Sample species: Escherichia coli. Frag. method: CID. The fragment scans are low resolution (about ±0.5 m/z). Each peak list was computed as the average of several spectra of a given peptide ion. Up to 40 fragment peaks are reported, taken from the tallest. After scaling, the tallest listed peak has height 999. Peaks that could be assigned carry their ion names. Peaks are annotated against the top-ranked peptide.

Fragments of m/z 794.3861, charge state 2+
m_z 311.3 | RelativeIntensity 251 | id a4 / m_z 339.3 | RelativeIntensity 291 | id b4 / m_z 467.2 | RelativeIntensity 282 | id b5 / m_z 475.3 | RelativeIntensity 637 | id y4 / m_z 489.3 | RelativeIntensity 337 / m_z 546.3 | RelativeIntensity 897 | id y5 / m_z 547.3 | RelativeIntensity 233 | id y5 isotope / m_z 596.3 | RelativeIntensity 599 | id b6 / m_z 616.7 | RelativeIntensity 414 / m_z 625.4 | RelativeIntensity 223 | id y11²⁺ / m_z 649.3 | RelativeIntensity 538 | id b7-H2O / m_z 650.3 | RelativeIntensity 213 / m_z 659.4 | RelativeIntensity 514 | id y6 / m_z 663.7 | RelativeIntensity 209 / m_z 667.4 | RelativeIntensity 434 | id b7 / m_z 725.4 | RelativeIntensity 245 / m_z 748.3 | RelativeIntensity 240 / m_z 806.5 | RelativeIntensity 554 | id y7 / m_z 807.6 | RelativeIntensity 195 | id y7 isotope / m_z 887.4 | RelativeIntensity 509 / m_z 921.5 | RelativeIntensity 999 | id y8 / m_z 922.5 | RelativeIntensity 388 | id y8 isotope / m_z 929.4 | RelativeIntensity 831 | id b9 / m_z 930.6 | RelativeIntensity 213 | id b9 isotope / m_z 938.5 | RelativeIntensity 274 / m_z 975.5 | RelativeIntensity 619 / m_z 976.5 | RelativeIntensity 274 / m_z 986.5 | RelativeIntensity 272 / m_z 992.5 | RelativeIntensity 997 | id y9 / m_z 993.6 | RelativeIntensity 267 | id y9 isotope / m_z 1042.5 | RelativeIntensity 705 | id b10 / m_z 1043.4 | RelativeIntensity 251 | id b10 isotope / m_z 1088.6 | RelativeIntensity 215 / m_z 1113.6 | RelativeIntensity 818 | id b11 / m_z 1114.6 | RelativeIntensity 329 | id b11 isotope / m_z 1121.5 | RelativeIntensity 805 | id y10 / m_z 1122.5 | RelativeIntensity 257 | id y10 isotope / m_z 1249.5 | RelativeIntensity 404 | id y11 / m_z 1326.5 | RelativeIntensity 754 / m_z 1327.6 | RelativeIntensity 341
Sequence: E[-18.0106]AGVQEADFLANVDK
Match confidence: 99%
Next best: none in contention
Modified residues: cyclisation to pyroglutamate on E1
Intensity explained: 72%
Residues whose order the peaks leave open: E1-V4, N12-K15